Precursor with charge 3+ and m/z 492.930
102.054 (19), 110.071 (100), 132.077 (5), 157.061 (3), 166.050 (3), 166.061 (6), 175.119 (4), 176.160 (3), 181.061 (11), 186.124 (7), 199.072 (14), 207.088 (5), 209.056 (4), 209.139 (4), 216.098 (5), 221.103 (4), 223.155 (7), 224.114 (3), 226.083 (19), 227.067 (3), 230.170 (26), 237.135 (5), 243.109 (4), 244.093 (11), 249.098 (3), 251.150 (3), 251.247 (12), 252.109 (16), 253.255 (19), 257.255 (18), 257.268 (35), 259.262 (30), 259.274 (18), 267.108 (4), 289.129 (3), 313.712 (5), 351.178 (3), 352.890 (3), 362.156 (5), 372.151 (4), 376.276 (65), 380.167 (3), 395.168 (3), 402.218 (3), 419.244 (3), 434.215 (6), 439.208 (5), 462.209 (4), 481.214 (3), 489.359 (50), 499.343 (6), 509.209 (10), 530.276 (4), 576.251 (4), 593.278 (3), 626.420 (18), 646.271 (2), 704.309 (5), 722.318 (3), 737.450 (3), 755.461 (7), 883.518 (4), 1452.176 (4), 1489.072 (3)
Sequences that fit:
1. ENVHNQEHIK[+229.1629] (high, 99%)
Elemental formula: C60[13C]4H102N19[15N]O20; Intensity explained: 63%; Cleavages seen: 6 of 9; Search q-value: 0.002; Protein: Multiple coagulation factor deficiency protein 2 (MGAL_10B026865, A0A8B6D0Z0); Protein positions: 128-137; Organism: Mytilus galloprovincialis; Measured neutral mass: 1475.768 Da
Marked peaks: 102.054: a1+, 110.071: imm H, 209.139: int. VH-CO, 216.098: a2+, 223.155: int. HI-CO, 224.114: int. HN-CO, 226.083: b2-H2O+, 227.067: b2-NH3+, 230.170: tag ion, 237.135: int. VH, 243.109: int. NQ, 244.093: b2+, 249.098: int. EH-H2O, 251.150: int. HI, 252.109: int. HN, 267.108: int. EH, 313.712: y3++, 351.178: int. NVH, 372.151: int. NQE, 376.276: y1+, 380.167: int. HNQ, 395.168: int. QEH, 462.209: b4-H2O+, 489.359: y2+, 509.209: int. HNQE, 576.251: b5-H2O+, 626.420: y3+, 704.309: b6-H2O+, 722.318: b6+, 737.450: y4-H2O+, 755.461: y4+, 883.518: y5+

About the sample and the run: The material is from Mytilus galloprovincialis. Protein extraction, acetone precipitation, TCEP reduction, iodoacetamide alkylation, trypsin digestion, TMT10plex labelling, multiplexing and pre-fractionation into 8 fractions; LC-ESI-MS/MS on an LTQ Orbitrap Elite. Recorded for this sample: material: oocytes; multiplexed conditions: seawater control, DMSO 1.5 M, ethylene glycol 1.5 M, each cryoprotectant with flash freezing or monitored slow freezing; fraction: 1. Peptides were generated by digestion with trypsin. These spectra were measured on LTQ Orbitrap Elite.